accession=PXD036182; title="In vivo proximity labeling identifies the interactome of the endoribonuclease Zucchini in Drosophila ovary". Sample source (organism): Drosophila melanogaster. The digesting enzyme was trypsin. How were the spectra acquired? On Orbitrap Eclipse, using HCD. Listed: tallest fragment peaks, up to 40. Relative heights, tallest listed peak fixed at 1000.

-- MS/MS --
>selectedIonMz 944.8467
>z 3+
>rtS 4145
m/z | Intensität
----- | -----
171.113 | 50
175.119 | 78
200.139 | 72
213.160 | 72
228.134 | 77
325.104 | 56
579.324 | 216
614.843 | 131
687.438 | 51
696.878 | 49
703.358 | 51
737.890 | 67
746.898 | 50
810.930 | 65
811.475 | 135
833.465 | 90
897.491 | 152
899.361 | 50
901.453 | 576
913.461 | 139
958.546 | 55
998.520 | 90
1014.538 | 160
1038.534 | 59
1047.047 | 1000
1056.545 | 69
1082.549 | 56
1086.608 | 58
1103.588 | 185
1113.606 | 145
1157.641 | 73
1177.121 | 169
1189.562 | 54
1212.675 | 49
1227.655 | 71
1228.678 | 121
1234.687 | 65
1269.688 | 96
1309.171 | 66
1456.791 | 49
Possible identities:
1) [Carbamidomethyl]-RVNLTGIFQAAYTAGVVLPTPVATC[Carbamidomethyl]R	50%
Annotated peaks: 901.453 -> y8; 579.324 -> b10++; 1014.538 -> y9; 1113.606 -> y10; 811.475 -> b7; 614.843 -> b11++; 1228.678 -> b11; 1269.688 -> y12; 175.119 -> y1; 228.134 -> int. NL; 1157.641 -> b10; 213.160 -> int. VL; 200.139 -> int. NL-CO; 737.890 -> b13-H2O++; 810.930 -> b15++; 1086.608 -> b9; 958.546 -> b8; 703.358 -> y6; 746.898 -> b13++; 171.113 -> int. GI; 1212.675 -> y11